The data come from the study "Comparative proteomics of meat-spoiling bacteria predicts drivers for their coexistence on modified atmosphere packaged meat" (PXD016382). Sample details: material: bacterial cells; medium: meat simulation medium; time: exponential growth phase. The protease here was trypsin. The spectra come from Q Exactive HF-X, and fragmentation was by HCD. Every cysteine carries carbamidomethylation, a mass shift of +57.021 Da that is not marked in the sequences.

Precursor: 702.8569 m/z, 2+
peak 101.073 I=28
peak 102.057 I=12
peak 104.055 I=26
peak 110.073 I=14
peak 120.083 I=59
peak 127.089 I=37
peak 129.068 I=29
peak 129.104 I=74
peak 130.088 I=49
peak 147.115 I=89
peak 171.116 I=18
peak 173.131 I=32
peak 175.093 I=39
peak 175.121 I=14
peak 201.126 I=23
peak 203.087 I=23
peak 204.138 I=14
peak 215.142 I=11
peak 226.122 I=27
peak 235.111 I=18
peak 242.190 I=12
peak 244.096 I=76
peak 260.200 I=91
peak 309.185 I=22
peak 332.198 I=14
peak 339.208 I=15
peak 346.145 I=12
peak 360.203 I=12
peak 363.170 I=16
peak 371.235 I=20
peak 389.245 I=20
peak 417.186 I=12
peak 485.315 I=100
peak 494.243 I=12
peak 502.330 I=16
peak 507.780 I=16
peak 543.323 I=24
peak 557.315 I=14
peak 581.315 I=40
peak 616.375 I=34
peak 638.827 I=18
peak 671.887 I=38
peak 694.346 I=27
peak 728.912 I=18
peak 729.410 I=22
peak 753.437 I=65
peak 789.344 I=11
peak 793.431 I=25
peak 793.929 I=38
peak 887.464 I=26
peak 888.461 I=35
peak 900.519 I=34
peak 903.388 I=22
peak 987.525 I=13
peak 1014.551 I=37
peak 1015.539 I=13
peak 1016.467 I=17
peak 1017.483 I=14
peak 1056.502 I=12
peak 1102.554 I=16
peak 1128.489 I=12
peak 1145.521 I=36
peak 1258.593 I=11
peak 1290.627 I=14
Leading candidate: GADFNFHNIELK (firm)
PTMs: none
Chemical formula: C64H93N17O19
Calculated monoisotopic mass: 1403.6834 Da
Cleavages seen: 9 of 11
Ion assignments: a2 101.073, Imm-E 102.057, Imm-H 110.073, Imm-F 120.083, b2 129.068, y1-H2O 129.104, y1-NH3 130.088, y1 147.115, y2-H2O 242.190, b3 244.096, y2 260.200, y3-H2O 371.235, y3 389.245, HNIE internal 494.243, y4 502.330, y8²⁺ 507.780, y9²⁺ 581.315, y5 616.375, y10²⁺ 638.827, prec-NH3²⁺ 694.346, y6 753.437, b7 789.344, b8 903.388, y8 1014.551, b9 1016.467, b10-NH3 1128.489, b10 1145.521, b11 1258.593